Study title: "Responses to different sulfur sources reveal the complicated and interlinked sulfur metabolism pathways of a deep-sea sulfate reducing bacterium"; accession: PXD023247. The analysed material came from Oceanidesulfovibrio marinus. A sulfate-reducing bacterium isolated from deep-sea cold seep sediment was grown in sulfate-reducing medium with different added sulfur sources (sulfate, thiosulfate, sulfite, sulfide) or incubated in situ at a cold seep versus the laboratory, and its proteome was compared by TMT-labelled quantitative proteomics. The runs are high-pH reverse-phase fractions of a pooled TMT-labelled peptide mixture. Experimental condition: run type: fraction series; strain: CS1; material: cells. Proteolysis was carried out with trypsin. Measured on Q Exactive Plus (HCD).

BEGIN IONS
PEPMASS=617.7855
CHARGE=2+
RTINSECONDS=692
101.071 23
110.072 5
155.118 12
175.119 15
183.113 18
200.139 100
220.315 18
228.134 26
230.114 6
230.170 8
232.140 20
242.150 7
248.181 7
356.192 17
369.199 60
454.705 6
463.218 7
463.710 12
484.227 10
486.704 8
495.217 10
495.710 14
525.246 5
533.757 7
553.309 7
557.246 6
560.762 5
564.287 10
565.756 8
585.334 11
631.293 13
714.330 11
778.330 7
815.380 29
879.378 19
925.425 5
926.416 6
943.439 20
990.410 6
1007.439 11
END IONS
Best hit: NLQTM(ox)FDHGR
Confidence: 99%
Modified residues: oxidation on M5; Chemical formula: C51H79N17O17S; Monoisotopic mass: 1233.5561 Da; Matched intensity: 73%; Residues the ladder does not order: none
Identified fragments: 200.139 a2 | 369.199 y3 | 815.380 y7-CH4SO | 228.134 b2 | 101.071 Q immonium | 232.140 y2 | 943.439 y8-CH4SO | 879.378 y7 | 356.192 b3 | 175.119 y1 | 495.710 y8-NH3 2+ | 631.293 y5 | 1007.439 y8 | 714.330 y6-CH4SO | 484.227 y4 | 495.217 y8-H2O 2+ | 778.330 y6 | 242.150 internal LQ | 990.410 y8-NH3 | 230.114 internal QT | 560.762 y9 2+ | 110.072 H immonium